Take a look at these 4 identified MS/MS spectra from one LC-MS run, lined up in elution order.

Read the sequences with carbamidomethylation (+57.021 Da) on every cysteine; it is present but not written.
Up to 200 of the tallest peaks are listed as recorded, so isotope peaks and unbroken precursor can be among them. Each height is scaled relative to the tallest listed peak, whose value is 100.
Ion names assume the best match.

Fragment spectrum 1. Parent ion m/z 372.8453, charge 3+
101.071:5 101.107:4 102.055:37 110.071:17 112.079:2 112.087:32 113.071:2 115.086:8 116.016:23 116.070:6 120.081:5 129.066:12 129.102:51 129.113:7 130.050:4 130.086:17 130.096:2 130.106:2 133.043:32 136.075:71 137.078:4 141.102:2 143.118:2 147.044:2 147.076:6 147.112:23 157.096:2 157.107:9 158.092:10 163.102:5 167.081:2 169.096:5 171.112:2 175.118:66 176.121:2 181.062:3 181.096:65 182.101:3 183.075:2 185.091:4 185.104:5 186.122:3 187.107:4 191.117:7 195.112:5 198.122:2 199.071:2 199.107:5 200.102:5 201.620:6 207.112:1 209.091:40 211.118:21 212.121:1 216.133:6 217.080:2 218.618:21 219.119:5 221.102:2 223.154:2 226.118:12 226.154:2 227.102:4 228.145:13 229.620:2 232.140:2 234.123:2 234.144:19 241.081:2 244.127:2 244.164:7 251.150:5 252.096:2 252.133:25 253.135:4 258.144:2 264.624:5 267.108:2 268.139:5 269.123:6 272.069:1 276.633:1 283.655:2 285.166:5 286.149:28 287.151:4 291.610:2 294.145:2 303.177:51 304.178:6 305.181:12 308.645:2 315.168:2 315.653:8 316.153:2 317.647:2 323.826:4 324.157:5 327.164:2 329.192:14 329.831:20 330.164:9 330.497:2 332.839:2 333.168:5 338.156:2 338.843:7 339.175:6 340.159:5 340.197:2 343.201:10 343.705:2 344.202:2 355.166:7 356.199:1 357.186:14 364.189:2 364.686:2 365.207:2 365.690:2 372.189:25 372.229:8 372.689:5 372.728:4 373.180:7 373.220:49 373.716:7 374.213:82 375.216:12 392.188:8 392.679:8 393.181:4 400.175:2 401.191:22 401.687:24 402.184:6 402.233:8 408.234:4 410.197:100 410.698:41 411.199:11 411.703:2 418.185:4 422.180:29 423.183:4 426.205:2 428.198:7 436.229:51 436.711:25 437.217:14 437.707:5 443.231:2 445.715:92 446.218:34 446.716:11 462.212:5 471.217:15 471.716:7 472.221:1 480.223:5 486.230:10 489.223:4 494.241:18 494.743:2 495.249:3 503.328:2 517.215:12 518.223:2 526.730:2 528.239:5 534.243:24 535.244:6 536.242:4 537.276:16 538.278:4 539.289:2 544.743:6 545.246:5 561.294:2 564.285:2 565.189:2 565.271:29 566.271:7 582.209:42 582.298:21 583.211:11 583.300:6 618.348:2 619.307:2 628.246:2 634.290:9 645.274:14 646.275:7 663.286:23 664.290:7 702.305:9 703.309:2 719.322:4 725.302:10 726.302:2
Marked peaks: 175.118 [y_1], 303.177 [y_2], 534.243 [y_4], 663.286 [y_5], 410.197 [y_6++], 445.715 [y_7++], 494.241 [y_8++], 329.831 [y_8+++], 227.102 [b_2], 157.107 [y_1-H2O], 158.092 [y_1-NH3], 285.166 [y_2-H2O], 286.149 [y_2-NH3], 357.186 [y_3-NH3], 517.215 [y_4-NH3], 645.274 [y_5-H2O], 401.191 [y_6-H2O++], 401.687 [y_6-NH3++], 436.711 [y_7-H2O++], 209.091 [b_2-H2O], 436.229 [b_4-H2O], 218.618 [b_4-H2O++], 565.271 [b_5-H2O], 725.302 [b_6-H2O], 102.055 [a_1], 199.107 [a_2], 141.102 [int PA-CO], 169.096 [int PA], 200.102 [int AQ], 228.145 [int AR], 101.071 [immonium Q], 112.087 [immonium R-NH3], 129.113 [immonium R], 133.043 [immonium C(cam)], 176.121 [y_1 iso1], 219.119 [b_4-H2O++ iso1], 287.151 [y_2-NH3 iso1], 304.178 [y_2 iso1], 330.164 [y_8+++ iso1], 330.497 [y_8+++ iso2], 410.698 [y_6++ iso1], 411.199 [y_6++ iso2], 411.703 [y_6++ iso3], 446.218 [y_7++ iso1], 446.716 [y_7++ iso2], 494.743 [y_8++ iso1], 518.223 [y_4-NH3 iso1], 535.244 [y_4 iso1], 536.242 [y_4 iso2], 566.271 [b_5-H2O iso1], 646.275 [y_5-H2O iso1], 664.290 [y_5 iso1], 726.302 [b_6-H2O iso1]
What it could be: {"EPARECAQR": "99%"}
Theoretical neutral mass: 1115.5142 Da | Matched intensity: 47%

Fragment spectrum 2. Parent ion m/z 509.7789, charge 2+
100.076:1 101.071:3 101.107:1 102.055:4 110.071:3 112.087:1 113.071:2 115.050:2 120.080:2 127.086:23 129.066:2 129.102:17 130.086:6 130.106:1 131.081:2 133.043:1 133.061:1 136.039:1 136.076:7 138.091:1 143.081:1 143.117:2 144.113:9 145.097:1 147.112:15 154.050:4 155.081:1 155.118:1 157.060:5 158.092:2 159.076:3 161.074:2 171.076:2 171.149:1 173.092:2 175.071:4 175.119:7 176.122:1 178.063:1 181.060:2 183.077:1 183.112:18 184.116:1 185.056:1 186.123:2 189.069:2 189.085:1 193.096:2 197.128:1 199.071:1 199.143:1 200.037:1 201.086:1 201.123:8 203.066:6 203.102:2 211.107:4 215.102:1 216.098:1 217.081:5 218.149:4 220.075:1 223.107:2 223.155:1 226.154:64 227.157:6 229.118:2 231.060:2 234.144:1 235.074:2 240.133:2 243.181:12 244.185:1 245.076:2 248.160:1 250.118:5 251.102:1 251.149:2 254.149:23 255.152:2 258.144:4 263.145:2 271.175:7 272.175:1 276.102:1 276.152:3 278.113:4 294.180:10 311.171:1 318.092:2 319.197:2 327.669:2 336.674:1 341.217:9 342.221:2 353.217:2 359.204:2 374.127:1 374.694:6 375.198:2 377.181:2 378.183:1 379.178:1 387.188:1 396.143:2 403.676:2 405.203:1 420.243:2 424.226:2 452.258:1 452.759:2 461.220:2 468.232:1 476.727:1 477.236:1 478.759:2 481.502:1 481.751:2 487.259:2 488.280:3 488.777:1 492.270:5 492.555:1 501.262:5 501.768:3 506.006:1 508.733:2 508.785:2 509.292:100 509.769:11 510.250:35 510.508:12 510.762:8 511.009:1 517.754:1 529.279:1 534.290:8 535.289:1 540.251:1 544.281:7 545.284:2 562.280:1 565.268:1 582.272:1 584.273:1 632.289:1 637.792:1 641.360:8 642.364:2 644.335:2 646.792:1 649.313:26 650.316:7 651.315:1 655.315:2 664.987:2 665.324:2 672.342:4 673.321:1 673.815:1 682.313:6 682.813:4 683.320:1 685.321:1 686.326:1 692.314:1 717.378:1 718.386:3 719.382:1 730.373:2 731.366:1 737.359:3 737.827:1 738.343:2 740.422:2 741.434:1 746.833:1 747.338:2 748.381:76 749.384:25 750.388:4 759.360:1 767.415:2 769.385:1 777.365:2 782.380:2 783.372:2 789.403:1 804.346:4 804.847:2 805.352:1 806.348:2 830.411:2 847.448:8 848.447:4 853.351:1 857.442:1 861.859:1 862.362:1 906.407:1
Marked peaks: 147.112 [y_1], 218.149 [y_2], 319.197 [y_3], 420.243 [y_4], 534.290 [y_5], 649.313 [y_6], 748.381 [y_7], 374.694 [y_7++], 847.448 [y_8], 424.226 [y_8++], 271.175 [b_2], 129.102 [y_1-H2O], 130.086 [y_1-NH3], 201.123 [y_2-NH3], 632.289 [y_6-NH3], 730.373 [y_7-H2O], 254.149 [b_2-NH3], 353.217 [b_3-NH3], 144.113 [a_1], 243.181 [a_2], 501.262 [p-NH3++], 101.107 [immonium K], 130.106 [y_1-H2O iso1], 244.185 [a_2 iso1], 255.152 [b_2-NH3 iso1], 272.175 [b_2 iso1], 375.198 [y_7++ iso1], 501.768 [p-NH3++ iso1], 535.289 [y_5 iso1], 650.316 [y_6 iso1], 651.315 [y_6 iso2], 749.384 [y_7 iso1], 750.388 [y_7 iso2], 848.447 [y_8 iso1]
What it could be: {"(+43.01)-KVVDNTTAK": "95%"}
Theoretical neutral mass: 1017.5455 Da | Matched intensity: 33%

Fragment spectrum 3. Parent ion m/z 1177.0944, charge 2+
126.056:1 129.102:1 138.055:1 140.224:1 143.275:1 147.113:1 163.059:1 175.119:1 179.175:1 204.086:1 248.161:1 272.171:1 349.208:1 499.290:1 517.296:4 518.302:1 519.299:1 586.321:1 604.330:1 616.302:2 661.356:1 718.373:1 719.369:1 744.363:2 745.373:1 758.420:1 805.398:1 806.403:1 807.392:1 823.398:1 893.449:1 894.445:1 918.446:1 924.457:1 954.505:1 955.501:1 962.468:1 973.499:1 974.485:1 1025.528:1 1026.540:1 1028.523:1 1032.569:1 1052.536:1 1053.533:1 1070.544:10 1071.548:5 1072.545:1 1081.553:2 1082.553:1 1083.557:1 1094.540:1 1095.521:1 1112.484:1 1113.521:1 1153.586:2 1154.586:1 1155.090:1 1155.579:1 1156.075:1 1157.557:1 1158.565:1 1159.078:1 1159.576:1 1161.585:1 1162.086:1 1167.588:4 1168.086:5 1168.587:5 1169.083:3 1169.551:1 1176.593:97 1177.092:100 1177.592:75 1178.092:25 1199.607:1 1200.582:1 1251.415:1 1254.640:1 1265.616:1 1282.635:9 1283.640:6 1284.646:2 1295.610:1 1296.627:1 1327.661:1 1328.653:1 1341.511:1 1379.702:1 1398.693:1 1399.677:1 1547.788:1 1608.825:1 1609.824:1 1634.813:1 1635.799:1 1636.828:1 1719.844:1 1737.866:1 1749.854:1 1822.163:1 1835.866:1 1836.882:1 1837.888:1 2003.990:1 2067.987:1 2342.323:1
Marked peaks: 147.113 [y_1], 248.161 [y_2], 349.208 [y_3], 517.296 [y_5], 604.330 [y_6], 661.356 [y_7], 718.373 [y_8], 805.398 [y_9], 973.499 [y_11], 1070.544 [y_12], 1199.607 [y_13], 1327.661 [y_14], 1398.693 [y_15], 1608.825 [y_17], 616.302 [b_6], 744.363 [b_7], 954.505 [b_9], 1025.528 [b_10], 1153.586 [b_11], 1282.635 [b_12], 1379.702 [b_13], 1547.788 [b_15], 1634.813 [b_16], 1835.866 [b_19], 918.446 [b_19++], 2003.990 [b_21], 129.102 [y_1-H2O], 499.290 [y_5-H2O], 586.321 [y_6-H2O], 1052.536 [y_12-H2O], 1053.533 [y_12-NH3], 1719.844 [y_18-NH3], 924.457 [y_19-H2O++], 823.398 [b_8-H2O], 1265.616 [b_12-NH3], 1094.540 [b_23-H2O++], 1254.640 [a_12], 1167.588 [p-H2O++], 1176.593 [p++], 518.302 [y_5 iso1], 745.373 [b_7 iso1], 806.403 [y_9 iso1], 955.501 [b_9 iso1], 1071.548 [y_12 iso1], 1072.545 [y_12 iso2], 1154.586 [b_11 iso1], 1155.579 [b_11 iso2], 1168.086 [p-H2O++ iso1], 1168.587 [p-H2O++ iso2], 1169.083 [p-H2O++ iso3], 1177.092 [p++ iso1], 1177.592 [p++ iso2], 1178.092 [p++ iso3], 1283.640 [b_12 iso1], 1284.646 [b_12 iso2], 1609.824 [y_17 iso1], 1836.882 [b_19 iso1], 1837.888 [b_19 iso2]
What it could be: {"RATASEQPLAQEPPASGGSPATTK as its M+1 isotope": "90%"}
Theoretical neutral mass: 2351.1717 Da | Matched intensity: 95%

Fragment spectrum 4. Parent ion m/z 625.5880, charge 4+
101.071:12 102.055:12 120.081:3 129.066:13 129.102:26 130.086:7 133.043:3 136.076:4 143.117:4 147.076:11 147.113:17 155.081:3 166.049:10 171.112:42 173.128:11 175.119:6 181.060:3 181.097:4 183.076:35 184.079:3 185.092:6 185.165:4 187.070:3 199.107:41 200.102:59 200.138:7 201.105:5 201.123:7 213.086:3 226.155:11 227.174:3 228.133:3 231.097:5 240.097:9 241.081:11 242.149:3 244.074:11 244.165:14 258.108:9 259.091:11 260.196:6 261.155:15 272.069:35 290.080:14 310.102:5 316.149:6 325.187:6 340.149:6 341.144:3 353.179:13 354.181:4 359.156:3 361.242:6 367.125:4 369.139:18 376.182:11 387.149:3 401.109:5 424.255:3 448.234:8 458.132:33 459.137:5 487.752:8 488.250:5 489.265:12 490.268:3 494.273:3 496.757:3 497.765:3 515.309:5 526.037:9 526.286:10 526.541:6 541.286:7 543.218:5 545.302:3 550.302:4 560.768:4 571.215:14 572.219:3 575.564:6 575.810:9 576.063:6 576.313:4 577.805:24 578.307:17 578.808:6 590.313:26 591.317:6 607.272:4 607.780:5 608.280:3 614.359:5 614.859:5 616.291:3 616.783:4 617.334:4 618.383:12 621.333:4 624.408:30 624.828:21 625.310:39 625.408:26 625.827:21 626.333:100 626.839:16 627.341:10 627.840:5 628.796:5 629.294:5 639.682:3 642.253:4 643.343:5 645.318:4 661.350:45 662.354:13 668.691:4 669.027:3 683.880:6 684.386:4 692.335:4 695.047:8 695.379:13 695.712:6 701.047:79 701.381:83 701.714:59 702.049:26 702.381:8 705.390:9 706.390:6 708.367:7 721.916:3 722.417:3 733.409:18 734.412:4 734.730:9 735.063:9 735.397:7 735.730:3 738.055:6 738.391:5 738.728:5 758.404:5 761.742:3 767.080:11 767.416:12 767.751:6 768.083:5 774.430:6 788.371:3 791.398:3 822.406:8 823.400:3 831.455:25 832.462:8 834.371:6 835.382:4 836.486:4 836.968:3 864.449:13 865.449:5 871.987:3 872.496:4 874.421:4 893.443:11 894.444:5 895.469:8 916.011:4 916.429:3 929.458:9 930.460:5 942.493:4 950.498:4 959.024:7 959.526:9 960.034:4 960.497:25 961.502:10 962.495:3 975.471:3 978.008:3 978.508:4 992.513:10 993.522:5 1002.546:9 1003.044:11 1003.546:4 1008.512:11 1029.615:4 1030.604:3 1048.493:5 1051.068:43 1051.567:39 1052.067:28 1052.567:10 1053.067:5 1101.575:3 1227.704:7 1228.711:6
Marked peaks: 147.113 [y_1], 260.196 [y_2], 705.390 [y_6], 1029.615 [y_9], 515.309 [y_9++], 1227.704 [y_11], 614.359 [y_11++], 721.916 [y_13++], 871.987 [y_16++], 959.024 [y_18++], 639.682 [y_18+++], 1002.546 [y_19++], 668.691 [y_19+++], 1051.068 [y_20++], 701.047 [y_20+++], 734.730 [y_21+++], 767.080 [y_22+++], 575.564 [y_22++++], 200.102 [b_2], 129.102 [y_1-H2O], 130.086 [y_1-NH3], 183.076 [b_2-NH3], 359.156 [int PSSS], 424.255 [int KPTP], 101.071 [immonium Q], 136.076 [immonium Y], 184.079 [b_2-NH3 iso1], 201.105 [b_2 iso1], 575.810 [y_22++++ iso1], 576.063 [y_22++++ iso2], 576.313 [y_22++++ iso3], 614.859 [y_11++ iso1], 669.027 [y_19+++ iso1], 701.381 [y_20+++ iso1], 701.714 [y_20+++ iso2], 702.049 [y_20+++ iso3], 706.390 [y_6 iso1], 722.417 [y_13++ iso1], 735.063 [y_21+++ iso1], 735.397 [y_21+++ iso2], 735.730 [y_21+++ iso3], 767.416 [y_22+++ iso1], 767.751 [y_22+++ iso2], 768.083 [y_22+++ iso3], 872.496 [y_16++ iso1], 959.526 [y_18++ iso1], 960.034 [y_18++ iso2], 1003.044 [y_19++ iso1], 1003.546 [y_19++ iso2], 1051.567 [y_20++ iso1], 1052.067 [y_20++ iso2], 1052.567 [y_20++ iso3], 1228.711 [y_11 iso1]
What it could be: {"AQPTPSSSATQSKPTPVKPNYALK as its M+1 isotope": "90%"}
Theoretical neutral mass: 2497.3177 Da | Matched intensity: 35%

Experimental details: The sample was obtained from Homo sapiens. Conditions of this sample: material: primary fallopian tube epithelial cells. Proteins were proteolysed with trypsin. Peptides were fragmented with HCD.